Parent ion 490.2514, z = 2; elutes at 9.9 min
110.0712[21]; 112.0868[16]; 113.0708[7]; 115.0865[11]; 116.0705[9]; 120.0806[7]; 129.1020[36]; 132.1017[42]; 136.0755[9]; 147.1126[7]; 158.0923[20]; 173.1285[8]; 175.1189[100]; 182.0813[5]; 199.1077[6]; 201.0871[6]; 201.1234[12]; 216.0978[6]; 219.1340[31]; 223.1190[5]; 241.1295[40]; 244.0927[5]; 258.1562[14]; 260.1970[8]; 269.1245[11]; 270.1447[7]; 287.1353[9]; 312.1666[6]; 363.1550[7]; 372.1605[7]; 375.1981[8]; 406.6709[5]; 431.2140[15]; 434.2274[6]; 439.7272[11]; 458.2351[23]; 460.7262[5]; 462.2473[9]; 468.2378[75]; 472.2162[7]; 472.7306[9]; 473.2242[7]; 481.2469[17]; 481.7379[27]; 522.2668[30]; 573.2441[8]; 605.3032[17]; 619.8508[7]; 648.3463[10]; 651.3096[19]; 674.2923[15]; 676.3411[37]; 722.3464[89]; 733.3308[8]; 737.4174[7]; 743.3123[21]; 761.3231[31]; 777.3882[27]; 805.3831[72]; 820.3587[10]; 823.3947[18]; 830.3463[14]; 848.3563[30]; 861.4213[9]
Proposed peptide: TRAEFAER
Certainty: very high, 99%
Other possibilities: none close
Formula: C41H66N14O14; Theoretical neutral mass: 978.4883 Da; Error: -0.0 ppm; Cleavages seen: 7 of 7; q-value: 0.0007; Measured neutral mass: 978.488 Da
Peak identities: 175.1189 y1; 722.3464 y6; 805.3831 b7; 241.1295 b2-17; 676.3411 b6; 522.2668 y4; 777.3882 a7; 481.7379 precursor-17^2+; 458.2351 b4; 158.0923 y1-17; 651.3096 y5; 481.2469 precursor-18^2+; 605.3032 b5; 112.0868 imm. R-17; 431.2140 y7-17^2+; 258.1562 b2; 439.7272 y7^2+; 648.3463 a6; 287.1353 y2-17; 861.4213 y7-17; 375.1981 y3; 120.0806 imm. F; 201.0871 internal-AE; 312.1666 b3-17

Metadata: This one is from Homo sapiens. Sample details: strain: LP-1; material: cell line MHC class I immunopeptides; extract: 50% acetonitrile C18 elution. Which protease was used? None; the peptides were measured undigested. Spectra from Q Exactive, fragmentation method HCD.